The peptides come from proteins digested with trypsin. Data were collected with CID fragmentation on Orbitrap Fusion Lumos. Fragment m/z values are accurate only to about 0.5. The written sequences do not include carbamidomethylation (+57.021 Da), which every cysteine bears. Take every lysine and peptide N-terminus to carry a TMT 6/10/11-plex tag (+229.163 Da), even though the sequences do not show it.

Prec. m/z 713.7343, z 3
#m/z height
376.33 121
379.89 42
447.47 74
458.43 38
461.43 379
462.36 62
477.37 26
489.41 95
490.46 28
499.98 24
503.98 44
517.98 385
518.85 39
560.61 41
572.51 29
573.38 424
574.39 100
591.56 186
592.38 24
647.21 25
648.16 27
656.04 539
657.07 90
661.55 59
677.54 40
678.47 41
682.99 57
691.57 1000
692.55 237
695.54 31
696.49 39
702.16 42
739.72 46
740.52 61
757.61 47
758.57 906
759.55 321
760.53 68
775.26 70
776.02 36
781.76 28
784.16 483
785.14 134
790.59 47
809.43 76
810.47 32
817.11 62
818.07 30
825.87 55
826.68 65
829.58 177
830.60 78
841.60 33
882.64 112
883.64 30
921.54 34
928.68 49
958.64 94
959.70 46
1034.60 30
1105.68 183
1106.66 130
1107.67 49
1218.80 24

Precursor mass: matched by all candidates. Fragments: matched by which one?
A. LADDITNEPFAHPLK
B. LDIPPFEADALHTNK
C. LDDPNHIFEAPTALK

Answer: C

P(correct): 0.99
Peak annotations:
b10^2	691.57
y5	758.57
b9^2	656.04
y12^2	784.16
b3	573.38
b7^2	517.98
b6^2	461.43
y5 M+1	759.55
b8^2	591.56
y8	1105.68
y6	829.58
y8 M+1	1106.66
y1	376.33
b14^2	882.64
b3 M+1	574.39
y2	489.41
y7	958.64
y6 M+1	830.60
y4	661.55
b12^2	790.59
y7 M+1	959.70
y10^2	678.47
b2	458.43
b6	921.54
y13^2	841.60
b7	1034.60
y2 M+1	490.46
y9	1218.80